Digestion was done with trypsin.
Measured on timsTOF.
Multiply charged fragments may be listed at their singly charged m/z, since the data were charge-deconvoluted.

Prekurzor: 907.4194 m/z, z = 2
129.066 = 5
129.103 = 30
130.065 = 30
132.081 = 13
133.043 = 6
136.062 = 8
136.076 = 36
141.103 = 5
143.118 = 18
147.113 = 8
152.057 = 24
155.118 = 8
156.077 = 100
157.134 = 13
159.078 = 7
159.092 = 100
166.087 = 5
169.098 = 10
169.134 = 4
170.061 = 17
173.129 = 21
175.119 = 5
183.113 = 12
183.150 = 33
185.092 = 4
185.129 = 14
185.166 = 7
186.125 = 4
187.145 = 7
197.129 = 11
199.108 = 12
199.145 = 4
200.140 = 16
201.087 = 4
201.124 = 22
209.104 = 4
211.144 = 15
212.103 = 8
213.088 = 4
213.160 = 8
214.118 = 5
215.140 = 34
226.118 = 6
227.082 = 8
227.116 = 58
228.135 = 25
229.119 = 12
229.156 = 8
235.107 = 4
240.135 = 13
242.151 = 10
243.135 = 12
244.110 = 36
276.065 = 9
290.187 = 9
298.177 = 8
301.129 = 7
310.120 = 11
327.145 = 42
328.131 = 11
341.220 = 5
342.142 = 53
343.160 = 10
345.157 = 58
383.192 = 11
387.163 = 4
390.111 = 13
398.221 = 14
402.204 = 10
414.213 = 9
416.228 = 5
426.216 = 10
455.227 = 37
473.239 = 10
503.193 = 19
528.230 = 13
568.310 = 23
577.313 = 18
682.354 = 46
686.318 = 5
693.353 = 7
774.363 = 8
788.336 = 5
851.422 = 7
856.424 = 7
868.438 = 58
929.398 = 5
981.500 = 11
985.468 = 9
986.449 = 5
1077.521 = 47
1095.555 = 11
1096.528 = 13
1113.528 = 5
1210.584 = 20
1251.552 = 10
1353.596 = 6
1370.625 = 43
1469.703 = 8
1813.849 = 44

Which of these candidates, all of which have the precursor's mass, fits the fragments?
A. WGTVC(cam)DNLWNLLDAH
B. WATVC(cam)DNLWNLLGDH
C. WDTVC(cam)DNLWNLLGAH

Candidate A.

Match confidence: near certain
Explained peaks: 133.043 immonium C(cam), 156.077 y1, 159.078 int(GT), 159.092 immonium W, 173.129 int(TV-CO), 183.113 int(TV-H2O), 200.140 int(NL-CO), 201.124 int(TV), 209.104 y2-H2O, 227.116 y2, 228.135 int(NL), 229.119 int(LD), 244.110 b2, 276.065 int(C(cam)D), 301.129 int(WN), 327.145 b3-H2O, 341.220 int(NLL), 342.142 y3, 343.160 int(DNL), 345.157 b3, 390.111 int(C(cam)DN), 414.213 int(NLW), 426.216 b4-H2O, 455.227 y4, 503.193 int(C(cam)DNL), 568.310 y5, 682.354 y6, 851.422 y7-NH3, 868.438 y7, 929.398 b8-NH3, 981.500 y8, 1095.555 y9, 1210.584 y10, 1353.596 y11-NH3, 1370.625 y11, 1469.703 y12, 1813.849 prec